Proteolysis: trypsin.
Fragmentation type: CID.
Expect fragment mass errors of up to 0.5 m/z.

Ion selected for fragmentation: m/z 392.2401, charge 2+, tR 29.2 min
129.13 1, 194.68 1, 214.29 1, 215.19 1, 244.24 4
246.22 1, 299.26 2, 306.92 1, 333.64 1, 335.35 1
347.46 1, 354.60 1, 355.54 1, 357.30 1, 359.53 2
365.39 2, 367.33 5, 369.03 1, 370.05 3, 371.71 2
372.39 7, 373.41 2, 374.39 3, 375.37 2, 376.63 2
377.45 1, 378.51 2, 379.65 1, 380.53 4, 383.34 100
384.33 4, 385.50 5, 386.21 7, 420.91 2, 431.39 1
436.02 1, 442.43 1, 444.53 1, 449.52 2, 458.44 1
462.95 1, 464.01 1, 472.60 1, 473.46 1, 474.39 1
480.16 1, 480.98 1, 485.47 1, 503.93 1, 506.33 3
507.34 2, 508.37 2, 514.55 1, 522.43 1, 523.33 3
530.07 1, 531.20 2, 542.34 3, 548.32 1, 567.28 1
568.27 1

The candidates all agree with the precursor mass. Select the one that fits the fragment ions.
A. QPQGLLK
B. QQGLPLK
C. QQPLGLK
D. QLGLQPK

QLGLQPK, labeled D. Ion matches (b and y): 3 for A, 1 for B, 2 for C and 5 for D.

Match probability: 0.85
Peak labels: 383.34 is p-H2O++; 372.39 is y(3); 244.24 is y(2); 542.34 is y(5); 523.33 is b(5)-NH3; 373.41 is y(3) isotope